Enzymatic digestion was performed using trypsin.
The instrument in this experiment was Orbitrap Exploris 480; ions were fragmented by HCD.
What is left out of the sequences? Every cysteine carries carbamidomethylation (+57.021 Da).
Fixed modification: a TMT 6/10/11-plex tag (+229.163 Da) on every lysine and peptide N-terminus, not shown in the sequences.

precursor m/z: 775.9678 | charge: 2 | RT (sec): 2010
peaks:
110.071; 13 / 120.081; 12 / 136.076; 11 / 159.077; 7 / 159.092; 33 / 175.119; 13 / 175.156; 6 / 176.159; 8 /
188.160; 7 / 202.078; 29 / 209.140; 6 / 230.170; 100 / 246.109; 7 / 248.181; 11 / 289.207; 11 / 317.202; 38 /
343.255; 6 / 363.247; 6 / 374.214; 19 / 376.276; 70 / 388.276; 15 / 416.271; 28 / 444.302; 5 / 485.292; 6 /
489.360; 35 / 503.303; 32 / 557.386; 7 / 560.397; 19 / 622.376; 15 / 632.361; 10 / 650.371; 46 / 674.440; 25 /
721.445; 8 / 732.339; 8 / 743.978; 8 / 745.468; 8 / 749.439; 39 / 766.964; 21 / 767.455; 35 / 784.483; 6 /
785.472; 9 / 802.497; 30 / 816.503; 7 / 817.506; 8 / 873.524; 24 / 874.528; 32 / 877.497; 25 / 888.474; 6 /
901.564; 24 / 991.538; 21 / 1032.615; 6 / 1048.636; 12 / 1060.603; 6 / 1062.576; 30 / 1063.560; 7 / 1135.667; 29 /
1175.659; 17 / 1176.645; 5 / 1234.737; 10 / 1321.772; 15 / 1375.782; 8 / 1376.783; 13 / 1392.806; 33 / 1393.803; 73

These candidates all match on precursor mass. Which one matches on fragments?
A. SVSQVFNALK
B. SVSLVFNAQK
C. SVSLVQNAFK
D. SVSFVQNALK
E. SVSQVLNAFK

Answer D: SVSFVQNALK. For the b and y ions, the match counts are 14 for A, 8 for B, 8 for C, 18 for D and 8 for E.

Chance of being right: 0.99
Fragment matches:
230.170 → intact tag
376.276 → y1
650.371 → b4
749.439 → b5
317.202 → b1
767.455 → p-NH3^2
489.360 → y2
503.303 → b3
1062.576 → b8
802.497 → y5
1135.667 → y8
416.271 → b2
877.497 → b6
674.440 → y4
901.564 → y6
991.538 → b7
766.964 → p-H2O^2
560.397 → y3
1175.659 → b9
622.376 → a4
388.276 → a2
1048.636 → y7
120.081 → imm(F)
289.207 → a1
632.361 → b4-H2O
1234.737 → y9
785.472 → y5-NH3
721.445 → a5
485.292 → b3-H2O